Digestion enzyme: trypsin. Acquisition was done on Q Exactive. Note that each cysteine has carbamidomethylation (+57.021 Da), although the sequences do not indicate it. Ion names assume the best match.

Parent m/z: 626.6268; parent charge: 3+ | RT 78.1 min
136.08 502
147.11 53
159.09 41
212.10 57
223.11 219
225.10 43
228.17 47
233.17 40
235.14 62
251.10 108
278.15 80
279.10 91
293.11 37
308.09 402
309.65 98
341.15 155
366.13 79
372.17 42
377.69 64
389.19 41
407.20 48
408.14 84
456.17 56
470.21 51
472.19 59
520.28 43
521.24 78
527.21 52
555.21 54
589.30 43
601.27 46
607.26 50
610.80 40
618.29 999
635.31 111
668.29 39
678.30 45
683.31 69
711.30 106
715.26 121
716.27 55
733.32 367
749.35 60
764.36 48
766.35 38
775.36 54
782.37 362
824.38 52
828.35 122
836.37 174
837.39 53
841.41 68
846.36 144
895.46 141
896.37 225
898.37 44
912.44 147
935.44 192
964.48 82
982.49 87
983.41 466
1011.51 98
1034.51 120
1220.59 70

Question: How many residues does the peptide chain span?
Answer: Number of residues: 15.

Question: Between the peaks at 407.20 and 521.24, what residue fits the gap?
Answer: gap=114.04; residue=asparagine (N); residue mass=114.04

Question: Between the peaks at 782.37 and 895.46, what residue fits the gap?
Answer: Spacing 113.09 -> leucine or isoleucine (L/I), residue mass 113.08.

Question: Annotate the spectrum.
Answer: 147.11 y1, 278.15 y2, 407.20 y3, 521.24 y4, 618.29 y5, 309.65 y5^2, 733.32 y6, 983.41 y8, 228.17 b2, 520.28 b4, 635.31 b5, 782.37 b6, 895.46 b7, 982.49 b8, 389.19 y3-18, 601.27 y5-17, 764.36 b6-18, 964.48 b8-18, 212.10 internal PN, 223.11 internal SY-28, 251.10 internal SY, 279.10 internal YD, 293.11 internal YE, 341.15 internal PNE, 366.13 internal SYD, 408.14 internal YED, 456.17 internal DPNE, 472.19 internal PNEM, 555.21 internal YEDF, 136.08 imm. Y

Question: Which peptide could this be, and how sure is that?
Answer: VKYEDFLSYDPNEMK (prob. 0.99)

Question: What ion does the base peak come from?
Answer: The peak at m/z 618.29 is assigned to y5, which represents the last 5 residues (PNEMK), charge 1+.

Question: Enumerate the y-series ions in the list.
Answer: y1, y2, y3, y4, y5, y6 and y8.

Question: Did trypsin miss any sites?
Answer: 1, located after K2.